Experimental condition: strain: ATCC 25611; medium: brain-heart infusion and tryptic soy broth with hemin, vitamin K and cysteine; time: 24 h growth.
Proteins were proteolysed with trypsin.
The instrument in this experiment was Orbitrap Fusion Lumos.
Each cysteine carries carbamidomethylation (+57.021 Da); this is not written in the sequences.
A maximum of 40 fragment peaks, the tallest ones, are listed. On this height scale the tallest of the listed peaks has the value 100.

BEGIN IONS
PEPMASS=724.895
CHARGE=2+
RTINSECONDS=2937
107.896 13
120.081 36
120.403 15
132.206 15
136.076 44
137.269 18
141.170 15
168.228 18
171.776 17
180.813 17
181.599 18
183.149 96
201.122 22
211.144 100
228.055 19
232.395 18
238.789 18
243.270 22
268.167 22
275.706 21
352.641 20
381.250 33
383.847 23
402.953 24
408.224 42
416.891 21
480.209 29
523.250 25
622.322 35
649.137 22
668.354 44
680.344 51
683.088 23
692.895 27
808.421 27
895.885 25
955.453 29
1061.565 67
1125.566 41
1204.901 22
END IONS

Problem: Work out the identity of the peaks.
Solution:
408.224	y_3+
523.250	y_4+
622.322	y_5+
808.421	y_7+
955.453	y_8+
1125.566	y_10+
668.354	y_12++
211.144	b_2+
381.250	b_4+
1061.565	y_10-CH4SO+
183.149	a_2+
692.895	prec-CH4SO++
268.167	int PIG
120.081	imm F

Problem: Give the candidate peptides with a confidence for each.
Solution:
- LPIGLM[Oxidation]SVVDNFK - firm

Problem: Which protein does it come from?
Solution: Probable zinc protease pqqL (PI172_0425, A0AAD1BGP7), residues 194 to 206; the same sequence is also encoded elsewhere (other genes: 13).

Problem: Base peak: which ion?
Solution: m/z 211.144 represents b_2+, namely the first 2 residues (LP), charge 1+.

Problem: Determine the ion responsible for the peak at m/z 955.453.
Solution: The annotation at m/z 955.453 is y_8+, which stands for the last 8 residues (MSVVDNFK), charge 1+.